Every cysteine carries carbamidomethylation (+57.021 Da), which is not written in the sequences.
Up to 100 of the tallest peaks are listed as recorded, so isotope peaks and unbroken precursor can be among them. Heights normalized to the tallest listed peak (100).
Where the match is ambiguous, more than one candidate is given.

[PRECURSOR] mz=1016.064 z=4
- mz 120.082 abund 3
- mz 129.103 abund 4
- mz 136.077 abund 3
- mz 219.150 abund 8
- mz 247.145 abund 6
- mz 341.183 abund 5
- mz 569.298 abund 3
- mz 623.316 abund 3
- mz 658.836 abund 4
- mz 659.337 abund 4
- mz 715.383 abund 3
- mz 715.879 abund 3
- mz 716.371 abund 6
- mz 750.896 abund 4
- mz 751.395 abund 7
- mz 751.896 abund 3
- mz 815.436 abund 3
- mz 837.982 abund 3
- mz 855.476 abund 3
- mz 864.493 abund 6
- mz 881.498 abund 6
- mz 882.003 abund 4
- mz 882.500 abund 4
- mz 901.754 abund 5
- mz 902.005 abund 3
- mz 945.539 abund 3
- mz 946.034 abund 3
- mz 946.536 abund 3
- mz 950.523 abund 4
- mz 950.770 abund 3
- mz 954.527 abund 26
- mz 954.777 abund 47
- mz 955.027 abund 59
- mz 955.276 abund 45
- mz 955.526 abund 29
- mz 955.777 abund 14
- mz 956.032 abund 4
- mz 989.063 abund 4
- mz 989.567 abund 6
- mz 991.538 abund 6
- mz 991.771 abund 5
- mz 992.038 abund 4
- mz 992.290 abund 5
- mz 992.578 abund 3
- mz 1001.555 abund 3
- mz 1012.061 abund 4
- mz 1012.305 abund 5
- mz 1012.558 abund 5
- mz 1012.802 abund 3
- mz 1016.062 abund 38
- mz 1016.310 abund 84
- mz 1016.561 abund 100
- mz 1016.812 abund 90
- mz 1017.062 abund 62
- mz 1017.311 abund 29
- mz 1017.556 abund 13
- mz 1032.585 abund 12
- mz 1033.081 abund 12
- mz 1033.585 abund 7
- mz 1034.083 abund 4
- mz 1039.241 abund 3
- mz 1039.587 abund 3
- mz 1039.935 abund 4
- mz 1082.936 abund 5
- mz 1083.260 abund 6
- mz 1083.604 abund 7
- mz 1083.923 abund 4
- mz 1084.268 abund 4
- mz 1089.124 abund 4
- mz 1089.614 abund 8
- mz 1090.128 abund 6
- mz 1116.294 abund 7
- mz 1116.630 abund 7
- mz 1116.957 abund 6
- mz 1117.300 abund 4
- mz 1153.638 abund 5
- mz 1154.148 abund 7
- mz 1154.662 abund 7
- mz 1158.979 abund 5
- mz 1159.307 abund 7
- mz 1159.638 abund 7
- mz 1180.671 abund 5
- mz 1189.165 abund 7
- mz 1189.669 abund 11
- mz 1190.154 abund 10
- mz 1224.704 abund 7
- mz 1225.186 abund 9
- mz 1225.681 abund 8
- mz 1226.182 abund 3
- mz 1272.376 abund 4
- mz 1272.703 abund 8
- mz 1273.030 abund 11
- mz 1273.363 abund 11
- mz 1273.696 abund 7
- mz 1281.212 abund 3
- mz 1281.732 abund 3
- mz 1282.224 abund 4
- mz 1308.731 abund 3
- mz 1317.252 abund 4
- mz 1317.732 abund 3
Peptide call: VFPDKEVMLDAALALAAEISSKSPVAVQSTKVNLLYSR
Conf.: 99%
Theoretical neutral mass: 4060.1919 Da; Intensity explained: 69%; Protein's organism: Homo sapiens
Peak assignments:
120.082 → Imm-F
136.077 → Imm-Y
219.150 → a(2)
247.145 → b(2)
341.183 → internal PDK
569.298 → b(5)-H2O
623.316 → b(11)++
658.836 → b(12)++
659.337 → b(12)++ isotope
715.383 → b(13)++
715.879 → b(13)++ isotope
716.371 → b(6)
750.896 → b(14)++
751.395 → b(14)++ isotope
751.896 → b(14)++ 2nd isotope
815.436 → b(7)
837.982 → y(15)++
864.493 → y(7)
881.498 → y(16)++
882.003 → y(16)++ isotope
882.500 → y(16)++ 2nd isotope
945.539 → y(17)++
946.034 → y(17)++ isotope
946.536 → y(17)++ 2nd isotope
954.527 → y(36)++++
954.777 → y(36)++++ isotope
955.027 → y(36)++++ 2nd isotope
955.276 → y(36)++++ 3rd isotope
989.063 → y(18)++
989.567 → y(18)++ isotope
992.578 → y(8)
1001.555 → y(29)+++
1016.062 → p++++
1016.310 → p++++ isotope
1016.561 → p++++ 2nd isotope
1016.812 → p++++ 3rd isotope
1032.585 → y(19)++
1033.081 → y(19)++ isotope
1033.585 → y(19)++ 2nd isotope
1034.083 → y(19)++ 3rd isotope
1039.241 → y(30)+++
1082.936 → y(31)+++
1089.124 → y(20)++
1153.638 → y(21)++
1154.148 → y(21)++ isotope
1158.979 → y(33)+++
1159.307 → y(33)+++ isotope
1159.638 → y(33)+++ 2nd isotope
1180.671 → y(10)
1189.165 → y(22)++
1189.669 → y(22)++ isotope
1224.704 → y(23)++
1272.376 → y(36)+++
1272.703 → y(36)+++ isotope
1273.030 → y(36)+++ 2nd isotope
1273.363 → y(36)+++ 3rd isotope
1281.212 → y(24)++
1308.731 → y(11)

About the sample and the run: Species of origin: Homo sapiens. Cleavage enzyme: trypsin. Which fragmentation method? HCD.